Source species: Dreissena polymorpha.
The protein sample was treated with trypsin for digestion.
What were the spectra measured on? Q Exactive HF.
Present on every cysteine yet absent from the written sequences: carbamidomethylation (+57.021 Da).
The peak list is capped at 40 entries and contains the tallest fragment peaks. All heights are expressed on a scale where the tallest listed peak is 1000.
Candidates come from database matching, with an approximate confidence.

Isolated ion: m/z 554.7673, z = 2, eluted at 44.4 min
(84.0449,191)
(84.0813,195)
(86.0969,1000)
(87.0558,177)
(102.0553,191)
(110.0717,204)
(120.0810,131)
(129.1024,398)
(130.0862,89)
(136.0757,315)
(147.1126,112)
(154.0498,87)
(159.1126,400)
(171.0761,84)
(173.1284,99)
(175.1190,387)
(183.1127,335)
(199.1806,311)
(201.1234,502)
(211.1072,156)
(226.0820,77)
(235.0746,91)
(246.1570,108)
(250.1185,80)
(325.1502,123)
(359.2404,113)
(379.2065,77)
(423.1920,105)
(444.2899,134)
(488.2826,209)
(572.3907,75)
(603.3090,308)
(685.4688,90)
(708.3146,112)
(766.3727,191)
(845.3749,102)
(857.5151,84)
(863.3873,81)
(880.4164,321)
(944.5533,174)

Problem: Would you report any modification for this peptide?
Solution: None to report.

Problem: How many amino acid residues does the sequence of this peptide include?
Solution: It has 9 residues.

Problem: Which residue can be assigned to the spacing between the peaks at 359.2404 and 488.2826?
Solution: The step is 129.0422; glutamate (E) has residue mass 129.0426 and matches it.

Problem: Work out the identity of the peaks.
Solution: 84.0449 E-H2O immonium, 86.0969 L/I immonium, 87.0558 N immonium, 102.0553 a1, 136.0757 Y immonium, 175.1190 y1, 201.1234 a2, 211.1072 b2-H2O, 246.1570 y2, 325.1502 b3-H2O, 359.2404 y3, 488.2826 y4, 603.3090 y5, 766.3727 y6, 845.3749 b7-H2O, 880.4164 y7

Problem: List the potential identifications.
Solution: EVNYDELAR
Confidence: almost certain

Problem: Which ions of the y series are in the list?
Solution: y1, y2, y3, y4, y5, y6 and y7.

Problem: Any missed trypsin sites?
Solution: None were missed.

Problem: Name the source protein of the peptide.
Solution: AAA+ ATPase domain-containing protein (DPMN_110236, A0A9D4KC81), residues 173 to 181.